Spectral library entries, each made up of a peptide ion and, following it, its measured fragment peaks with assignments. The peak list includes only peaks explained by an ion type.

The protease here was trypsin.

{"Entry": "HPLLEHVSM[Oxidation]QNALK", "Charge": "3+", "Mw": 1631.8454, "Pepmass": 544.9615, "peak_list": [[235.117, 43, "b2+"], [260.198, 39, "y2+"], [330.191, 60, "b3-H2O+"], [364.204, 52, "b6++"], [443.276, 28, "b4-H2O+"], [445.288, 30, "y4+"], [448.251, 22, "b8-H2O++"], [461.292, 30, "b4+"], [562.339, 87, "a5+"], [572.319, 78, "b5-H2O+"], [590.334, 100, "b5+"], [642.820, 22, "b11-H2O++"], [651.831, 20, "b11++"], [656.373, 22, "y6-CH4SO+"], [709.371, 52, "b6-H2O+"], [720.374, 27, "y6+"], [807.417, 26, "y7+"], [826.471, 20, "b7+"], [906.474, 18, "y8+"], [1155.550, 13, "y10-NH3+"], [1172.576, 17, "y10+"]]}
Confidence: firm